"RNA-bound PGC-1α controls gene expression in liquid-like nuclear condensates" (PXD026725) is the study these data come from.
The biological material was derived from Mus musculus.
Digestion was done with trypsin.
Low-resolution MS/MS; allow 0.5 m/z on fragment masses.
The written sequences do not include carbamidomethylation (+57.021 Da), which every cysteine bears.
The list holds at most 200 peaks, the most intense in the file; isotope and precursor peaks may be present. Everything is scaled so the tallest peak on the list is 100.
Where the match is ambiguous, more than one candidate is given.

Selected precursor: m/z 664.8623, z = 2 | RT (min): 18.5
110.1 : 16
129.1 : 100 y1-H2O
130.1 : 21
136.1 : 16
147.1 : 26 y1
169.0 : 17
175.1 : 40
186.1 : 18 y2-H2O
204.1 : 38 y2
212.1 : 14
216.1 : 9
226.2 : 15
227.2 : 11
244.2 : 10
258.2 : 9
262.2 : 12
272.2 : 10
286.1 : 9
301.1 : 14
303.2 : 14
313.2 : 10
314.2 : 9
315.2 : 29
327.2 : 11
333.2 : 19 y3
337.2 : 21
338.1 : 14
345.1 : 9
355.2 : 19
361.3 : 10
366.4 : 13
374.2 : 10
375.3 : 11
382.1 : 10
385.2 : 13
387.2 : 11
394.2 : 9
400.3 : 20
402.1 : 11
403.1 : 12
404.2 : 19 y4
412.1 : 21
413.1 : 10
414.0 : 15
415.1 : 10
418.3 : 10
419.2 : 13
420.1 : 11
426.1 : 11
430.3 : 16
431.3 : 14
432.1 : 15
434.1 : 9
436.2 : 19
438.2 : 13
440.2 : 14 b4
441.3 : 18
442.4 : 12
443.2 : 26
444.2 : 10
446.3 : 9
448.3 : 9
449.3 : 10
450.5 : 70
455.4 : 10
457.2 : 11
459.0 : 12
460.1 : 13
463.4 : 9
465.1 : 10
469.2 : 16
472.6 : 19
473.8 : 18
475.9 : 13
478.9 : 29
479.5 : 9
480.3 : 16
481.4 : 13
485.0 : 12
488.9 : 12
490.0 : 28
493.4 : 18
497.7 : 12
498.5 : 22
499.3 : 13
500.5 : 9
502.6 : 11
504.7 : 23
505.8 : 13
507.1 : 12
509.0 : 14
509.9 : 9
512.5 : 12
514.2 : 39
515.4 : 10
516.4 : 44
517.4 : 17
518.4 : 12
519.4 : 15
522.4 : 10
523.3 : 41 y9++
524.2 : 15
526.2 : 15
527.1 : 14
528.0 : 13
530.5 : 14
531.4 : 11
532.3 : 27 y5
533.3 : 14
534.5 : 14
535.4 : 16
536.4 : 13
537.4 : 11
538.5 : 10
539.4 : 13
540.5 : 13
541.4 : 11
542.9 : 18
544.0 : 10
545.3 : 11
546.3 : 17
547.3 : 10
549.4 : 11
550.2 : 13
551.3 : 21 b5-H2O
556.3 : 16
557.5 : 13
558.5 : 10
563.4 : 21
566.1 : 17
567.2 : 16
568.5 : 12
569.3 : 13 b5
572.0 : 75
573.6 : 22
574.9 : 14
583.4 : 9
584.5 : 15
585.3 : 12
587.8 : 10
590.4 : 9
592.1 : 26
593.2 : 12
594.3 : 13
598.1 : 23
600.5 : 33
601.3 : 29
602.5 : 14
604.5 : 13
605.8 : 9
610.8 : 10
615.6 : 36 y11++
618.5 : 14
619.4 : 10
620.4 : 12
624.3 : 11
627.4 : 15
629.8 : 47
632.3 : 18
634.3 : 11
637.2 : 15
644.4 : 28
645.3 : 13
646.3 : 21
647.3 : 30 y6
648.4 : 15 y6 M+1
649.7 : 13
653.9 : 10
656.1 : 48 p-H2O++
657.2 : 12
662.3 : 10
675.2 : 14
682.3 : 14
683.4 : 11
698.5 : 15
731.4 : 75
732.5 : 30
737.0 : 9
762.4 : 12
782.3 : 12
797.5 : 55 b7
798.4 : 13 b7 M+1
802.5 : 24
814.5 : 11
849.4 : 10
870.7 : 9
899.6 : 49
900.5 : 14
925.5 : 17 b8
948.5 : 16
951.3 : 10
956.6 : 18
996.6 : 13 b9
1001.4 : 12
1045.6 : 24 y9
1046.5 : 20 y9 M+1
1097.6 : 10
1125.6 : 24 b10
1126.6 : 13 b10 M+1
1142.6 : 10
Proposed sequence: VPSREIDKAEGK
Reliability: 0.99
PTMs: none; Chemical formula: C56H97N17O20; Monoisotopic mass: 1327.7096 Da; Intensity explained: 19%; Species: Mus musculus; Neutral mass: 1327.710 Da